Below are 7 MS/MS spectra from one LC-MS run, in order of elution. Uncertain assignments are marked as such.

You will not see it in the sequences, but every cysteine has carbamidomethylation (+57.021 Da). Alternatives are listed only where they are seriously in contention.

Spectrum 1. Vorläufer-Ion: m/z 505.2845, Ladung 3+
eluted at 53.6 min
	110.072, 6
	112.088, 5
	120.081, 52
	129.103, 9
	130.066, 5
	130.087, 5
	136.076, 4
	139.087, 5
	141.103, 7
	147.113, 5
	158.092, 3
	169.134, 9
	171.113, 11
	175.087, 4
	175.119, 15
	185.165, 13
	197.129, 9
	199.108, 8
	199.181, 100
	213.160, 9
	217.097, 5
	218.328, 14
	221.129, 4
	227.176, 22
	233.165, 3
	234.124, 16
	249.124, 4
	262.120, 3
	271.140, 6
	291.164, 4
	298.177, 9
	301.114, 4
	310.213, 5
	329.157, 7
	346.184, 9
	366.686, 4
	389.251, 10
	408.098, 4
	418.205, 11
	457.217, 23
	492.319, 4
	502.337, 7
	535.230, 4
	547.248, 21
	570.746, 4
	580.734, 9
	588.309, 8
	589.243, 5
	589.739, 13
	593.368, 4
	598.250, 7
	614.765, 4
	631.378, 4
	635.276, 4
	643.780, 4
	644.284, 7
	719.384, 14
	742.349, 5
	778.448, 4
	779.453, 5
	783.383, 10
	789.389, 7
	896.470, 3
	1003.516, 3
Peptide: TPVIVTLK[GG]ENER at M+1, 99%
Ion assignments:
imm(R-NH3): 112.088
y1-NH3: 158.092
a2: 171.113
y1: 175.119
b2: 199.108
b3: 298.177
y3: 418.205
b5-H2O: 492.319
y4: 547.248
b6-H2O: 593.368
y5: 789.389
y7: 1003.516

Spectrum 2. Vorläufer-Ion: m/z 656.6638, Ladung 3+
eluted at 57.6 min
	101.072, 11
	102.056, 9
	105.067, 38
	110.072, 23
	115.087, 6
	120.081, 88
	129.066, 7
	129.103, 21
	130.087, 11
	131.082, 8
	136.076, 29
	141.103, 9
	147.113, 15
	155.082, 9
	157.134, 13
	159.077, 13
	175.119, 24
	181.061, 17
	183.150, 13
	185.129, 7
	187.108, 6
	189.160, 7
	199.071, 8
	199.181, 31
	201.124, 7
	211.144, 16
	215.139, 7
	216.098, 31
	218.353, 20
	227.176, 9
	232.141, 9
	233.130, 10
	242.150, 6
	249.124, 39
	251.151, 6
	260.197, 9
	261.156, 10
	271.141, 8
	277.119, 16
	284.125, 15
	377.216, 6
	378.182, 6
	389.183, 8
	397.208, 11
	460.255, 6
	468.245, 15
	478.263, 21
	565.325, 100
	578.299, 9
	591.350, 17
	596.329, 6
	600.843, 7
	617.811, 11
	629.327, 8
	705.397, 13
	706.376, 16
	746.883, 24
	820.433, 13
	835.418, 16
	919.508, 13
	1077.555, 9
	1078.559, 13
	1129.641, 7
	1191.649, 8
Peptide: SQDGPYQIK[GG]EDITTTR at M+2, 90%
Ion assignments:
imm(Q): 101.072
imm(E): 102.056
imm(Y): 136.076
y1: 175.119
b2-NH3: 199.071
b2: 216.098
y3: 377.216
y4-H2O: 460.255
y4: 478.263
y5: 591.350
y6: 706.376
y7: 835.418
y8: 1077.555
y8 iso1: 1078.559

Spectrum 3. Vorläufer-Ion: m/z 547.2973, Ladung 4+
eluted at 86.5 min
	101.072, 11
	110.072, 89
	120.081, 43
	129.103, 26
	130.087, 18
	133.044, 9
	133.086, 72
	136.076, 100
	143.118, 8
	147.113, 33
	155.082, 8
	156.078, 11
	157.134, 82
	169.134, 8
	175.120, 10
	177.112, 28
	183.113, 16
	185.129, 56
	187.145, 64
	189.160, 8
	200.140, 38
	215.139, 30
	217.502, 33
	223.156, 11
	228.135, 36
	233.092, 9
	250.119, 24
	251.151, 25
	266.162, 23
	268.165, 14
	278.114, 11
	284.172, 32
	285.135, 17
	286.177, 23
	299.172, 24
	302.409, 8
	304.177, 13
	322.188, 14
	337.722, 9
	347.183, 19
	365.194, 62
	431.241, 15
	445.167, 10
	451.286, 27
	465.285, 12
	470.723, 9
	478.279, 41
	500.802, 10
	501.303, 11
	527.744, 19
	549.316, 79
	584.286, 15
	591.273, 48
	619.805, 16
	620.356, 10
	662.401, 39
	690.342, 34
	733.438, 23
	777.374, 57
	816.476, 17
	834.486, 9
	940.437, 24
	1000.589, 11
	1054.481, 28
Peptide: NIHIALATLALNYSVCFHK at M+1, 99%
Ion assignments:
imm(H): 110.072
imm(F): 120.081
y1-H2O: 129.103
y1-NH3: 130.087
imm(C(cam)): 133.044
imm(Y): 136.076
y1: 147.113
int(IA-CO): 157.134
int(IA): 185.129
int(TL-CO): 187.145
a2: 200.140
int(TL): 215.139
int(IH-CO): 223.156
b2: 228.135
int(NY-CO): 250.119
int(IH): 251.151
y2-H2O: 266.162
int(LAT-H2O): 268.165
int(NY): 278.114
y2: 284.172
int(FH): 285.135
int(LAT): 286.177
int(ALN): 299.172
int(HIA): 322.188
b3-H2O: 347.183
b3: 365.194
y3: 431.241
int(CFH): 445.167
b9-H2O++: 465.285
y7++: 470.723
b4: 478.279
b10-H2O++: 500.802
b10-H2O++ iso1: 501.303
y8++: 527.744
b5: 549.316
y9++: 584.286
y4: 591.273
y10++: 619.805
b6: 662.401
y5: 690.342
b7: 733.438
y6: 777.374
b8-H2O: 816.476
b8: 834.486
y7: 940.437
b10-H2O: 1000.589
y8: 1054.481

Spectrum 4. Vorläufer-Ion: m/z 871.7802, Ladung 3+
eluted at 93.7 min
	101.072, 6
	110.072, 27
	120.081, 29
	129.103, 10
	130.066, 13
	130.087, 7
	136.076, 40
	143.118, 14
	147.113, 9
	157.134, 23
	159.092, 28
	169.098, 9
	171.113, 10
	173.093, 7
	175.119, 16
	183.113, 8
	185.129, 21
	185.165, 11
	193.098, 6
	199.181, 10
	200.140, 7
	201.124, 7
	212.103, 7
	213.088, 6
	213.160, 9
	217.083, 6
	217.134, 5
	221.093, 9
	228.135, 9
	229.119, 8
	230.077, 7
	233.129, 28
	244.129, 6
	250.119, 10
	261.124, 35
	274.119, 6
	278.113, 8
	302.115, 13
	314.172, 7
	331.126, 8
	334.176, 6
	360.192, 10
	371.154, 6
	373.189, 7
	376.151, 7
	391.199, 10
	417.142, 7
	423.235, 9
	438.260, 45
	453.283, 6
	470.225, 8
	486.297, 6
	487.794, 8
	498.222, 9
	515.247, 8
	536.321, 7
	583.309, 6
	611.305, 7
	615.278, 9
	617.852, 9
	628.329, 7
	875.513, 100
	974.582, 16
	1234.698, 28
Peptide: LATDNIGYIDWDPYVPK[GG]IFTR at M+2, 90%
Ion assignments:
imm(F): 120.081
imm(Y): 136.076
int(IG-CO): 143.118
a2: 157.134
imm(W): 159.092
int(IG): 171.113
int(AT): 173.093
y1: 175.119
b2: 185.129
int(GY-CO): 193.098
int(NI-CO): 200.140
int(ID-CO): 201.124
int(DP): 213.088
int(TD): 217.083
int(GY): 221.093
int(NI): 228.135
int(ID): 229.119
int(DN): 230.077
int(PY-CO): 233.129
int(PY): 261.124
int(DW-CO): 274.119
int(DW): 302.115
int(TDN): 331.126
int(IGY): 334.176
int(PYV): 360.192
int(DPY): 376.151
int(DWD): 417.142
y3: 423.235
y6++: 438.260
int(PK[GG]I): 453.283
y7++: 487.794
b5-NH3: 498.222
b5: 515.247
y4: 536.321
b6-NH3: 611.305
y9++: 617.852
b6: 628.329
y6: 875.513
y7: 974.582
y9: 1234.698

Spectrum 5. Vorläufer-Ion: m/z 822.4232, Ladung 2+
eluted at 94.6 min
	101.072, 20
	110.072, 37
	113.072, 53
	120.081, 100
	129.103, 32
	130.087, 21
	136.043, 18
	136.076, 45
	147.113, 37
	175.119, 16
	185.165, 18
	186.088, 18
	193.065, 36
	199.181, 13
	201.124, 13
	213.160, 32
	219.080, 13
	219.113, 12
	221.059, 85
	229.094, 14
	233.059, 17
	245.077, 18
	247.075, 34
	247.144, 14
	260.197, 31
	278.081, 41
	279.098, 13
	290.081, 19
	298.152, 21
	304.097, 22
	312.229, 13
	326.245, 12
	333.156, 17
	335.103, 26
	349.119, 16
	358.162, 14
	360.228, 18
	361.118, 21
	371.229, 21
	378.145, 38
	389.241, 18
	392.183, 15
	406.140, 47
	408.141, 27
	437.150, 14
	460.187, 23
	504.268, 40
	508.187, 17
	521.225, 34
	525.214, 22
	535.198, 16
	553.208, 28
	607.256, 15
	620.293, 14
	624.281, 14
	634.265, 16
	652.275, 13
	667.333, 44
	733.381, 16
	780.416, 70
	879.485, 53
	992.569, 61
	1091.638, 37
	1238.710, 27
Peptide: GM[Dioxidation]GGAFVLVLYDEIK, 45% / GM[Dioxidation]GGAFVLVLYDELK, 45%
I/L variants: identical fragment masses.
Ion assignments (first sequence):
imm(F): 120.081
y1-H2O: 129.103
y1-NH3: 130.087
imm(Y): 136.076
y1: 147.113
int(VL-CO): 185.165
int(GGA): 186.088
a2: 193.065
int(VL): 213.160
int(AF): 219.113
b2: 221.059
int(DE): 245.077
int(FV): 247.144
y2: 260.197
b3: 278.081
int(YD): 279.098
int(VLV): 312.229
int(LVL): 326.245
int(GGAF): 333.156
b4: 335.103
int(M[Dioxidation]GGA): 349.119
int(DEI): 358.162
int(FVL): 360.228
y3-H2O: 371.229
a5: 378.145
y3: 389.241
int(LYD): 392.183
b5: 406.140
int(YDE): 408.141
y4: 504.268
int(LYDE): 521.225
a6: 525.214
b6-H2O: 535.198
b6: 553.208
a7: 624.281
b7-H2O: 634.265
b7: 652.275
y5: 667.333
y6: 780.416
y7: 879.485
y8: 992.569
y9: 1091.638
y10: 1238.710

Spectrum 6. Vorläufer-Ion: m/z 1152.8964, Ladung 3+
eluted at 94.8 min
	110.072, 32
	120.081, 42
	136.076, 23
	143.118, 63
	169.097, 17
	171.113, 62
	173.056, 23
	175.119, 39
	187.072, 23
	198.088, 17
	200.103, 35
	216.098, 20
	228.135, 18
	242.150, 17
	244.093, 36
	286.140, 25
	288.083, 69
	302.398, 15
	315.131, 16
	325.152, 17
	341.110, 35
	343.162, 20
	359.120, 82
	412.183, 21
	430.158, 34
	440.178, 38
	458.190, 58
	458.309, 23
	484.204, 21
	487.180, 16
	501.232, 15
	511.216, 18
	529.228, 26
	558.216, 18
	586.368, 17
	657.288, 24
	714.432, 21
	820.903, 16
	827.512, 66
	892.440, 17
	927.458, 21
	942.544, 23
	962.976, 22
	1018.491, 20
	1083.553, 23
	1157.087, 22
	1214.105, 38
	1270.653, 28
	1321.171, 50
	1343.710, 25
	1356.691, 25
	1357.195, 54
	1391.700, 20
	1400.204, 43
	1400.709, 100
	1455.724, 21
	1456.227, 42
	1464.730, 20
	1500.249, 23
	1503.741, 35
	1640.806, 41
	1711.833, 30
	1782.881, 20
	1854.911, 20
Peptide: VADGDAQSATLNFLQAAAAHCTNWDLQQGLLR at M+1, 75% / VADGDAQ[Deamidated]SATLNFLQAAAAHCTNWDLQQGLLR, 25%
The 1 Da shift has two readings: isotope or deamidation.
Ion assignments (first sequence):
imm(H): 110.072
imm(F): 120.081
a2: 143.118
b2: 171.113
int(DG): 173.056
y1: 175.119
int(AD): 187.072
int(QS-H2O): 198.088
int(AQ): 200.103
int(QS): 216.098
int(LN): 228.135
int(LQ): 242.150
int(ADG): 244.093
b3: 286.140
int(DGD): 288.083
int(DAQ): 315.131
b4-H2O: 325.152
b4: 343.162
int(ADGD): 359.120
b5-H2O: 440.178
b5: 458.190
y4: 458.309
a6: 501.232
b6-H2O: 511.216
b6: 529.228
y5: 586.368
b7: 657.288
y6: 714.432
y13++: 820.903
y7: 827.512
y16++: 927.458
y8: 942.544
y17++: 962.976
y18-NH3++: 1018.491
y19++: 1083.553
y20++: 1157.087
y21++: 1214.105
y22++: 1270.653
y23++: 1321.171
y11: 1343.710
y24++: 1356.691
y24++ iso1: 1357.195
y25-NH3++: 1391.700
y25++: 1400.204
y25++ iso1: 1400.709
y26-NH3++: 1455.724
y26-NH3++ iso1: 1456.227
y12: 1503.741
y13: 1640.806
y14: 1711.833
y15: 1782.881

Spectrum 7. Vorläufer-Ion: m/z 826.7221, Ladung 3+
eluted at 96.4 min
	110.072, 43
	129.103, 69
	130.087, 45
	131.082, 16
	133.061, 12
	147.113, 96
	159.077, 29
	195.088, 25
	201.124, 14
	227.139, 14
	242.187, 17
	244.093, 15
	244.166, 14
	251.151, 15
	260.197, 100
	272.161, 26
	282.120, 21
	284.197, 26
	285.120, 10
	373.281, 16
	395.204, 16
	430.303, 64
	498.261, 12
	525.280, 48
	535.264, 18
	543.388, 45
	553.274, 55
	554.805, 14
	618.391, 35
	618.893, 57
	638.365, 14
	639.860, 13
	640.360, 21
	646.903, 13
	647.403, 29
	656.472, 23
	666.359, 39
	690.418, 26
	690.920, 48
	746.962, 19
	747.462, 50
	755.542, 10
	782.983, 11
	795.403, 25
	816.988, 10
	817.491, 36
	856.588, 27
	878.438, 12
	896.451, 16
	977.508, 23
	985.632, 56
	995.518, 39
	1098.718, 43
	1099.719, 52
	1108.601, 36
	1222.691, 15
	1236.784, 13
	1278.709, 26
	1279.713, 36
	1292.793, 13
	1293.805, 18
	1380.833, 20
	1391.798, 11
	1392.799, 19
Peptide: VANDRDQEM[Oxidation]HIDLENKHGDPK at M+1, 60% / something else, 40%
Ion assignments:
imm(H): 110.072
y1-H2O: 129.103
y1-NH3: 130.087
y1: 147.113
y2-NH3: 227.139
y2: 244.166
y5-H2O: 535.264
y5: 553.274
y7: 795.403

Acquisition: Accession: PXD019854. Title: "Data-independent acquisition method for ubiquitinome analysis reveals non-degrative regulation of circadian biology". The sample is from Homo sapiens. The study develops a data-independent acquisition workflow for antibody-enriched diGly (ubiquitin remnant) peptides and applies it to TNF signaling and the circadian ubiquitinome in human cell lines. Sample conditions: strain: U2OS; material: cells; treatment: MG132 (proteasome inhibitor); dose: 10 µM; time: 4 h; medium: DMEM with 10% fetal bovine serum; extract: diGly (K-ε-GG) antibody enrichment; fraction: pool P1. Proteins were cut into peptides with trypsin. Note that the data were acquired on Q Exactive with HCD fragmentation.